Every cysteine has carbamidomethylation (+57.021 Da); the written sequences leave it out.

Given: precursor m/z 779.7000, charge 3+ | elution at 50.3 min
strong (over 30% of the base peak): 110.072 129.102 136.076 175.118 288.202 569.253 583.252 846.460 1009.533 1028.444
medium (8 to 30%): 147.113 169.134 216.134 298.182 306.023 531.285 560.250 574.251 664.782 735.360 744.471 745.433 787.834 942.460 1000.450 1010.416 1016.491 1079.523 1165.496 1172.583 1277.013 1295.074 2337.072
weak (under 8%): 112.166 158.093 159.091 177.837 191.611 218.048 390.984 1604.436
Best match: (pyro)-QGPGPSRDYSHYYTTIQDLR
Probability: 0.90
PTMs: cyclisation to pyroglutamate on the N-terminus
Precursor error: -1.7 ppm
Explained intensity: 61%
Residues the ladder does not order: Q1-S10, T14-I16, Q17-D18
Fragment annotation: 175.118 [y1], 288.202 [y2], 531.285 [y4], 846.460 [y7], 1009.533 [y8], 1172.583 [y9], 1028.444 [b10], 1165.496 [b11], 583.252 [b11²⁺], 664.782 [b12²⁺], 158.093 [y1-NH3], 1010.416 [b10-H2O], 574.251 [b11-H2O²⁺], 787.834 [b14-H2O²⁺], 1000.450 [a10], 2337.072 [precursor], 110.072 [imm(H)], 136.076 [imm(Y)]

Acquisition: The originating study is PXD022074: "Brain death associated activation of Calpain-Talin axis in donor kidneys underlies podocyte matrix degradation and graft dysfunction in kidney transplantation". organism=Homo sapiens. Sample details: run type: fraction series; material: kidney cortex biopsy, pooled; fraction: gel slice 15. Protein digestion was performed with trypsin. Run on Q Exactive HF.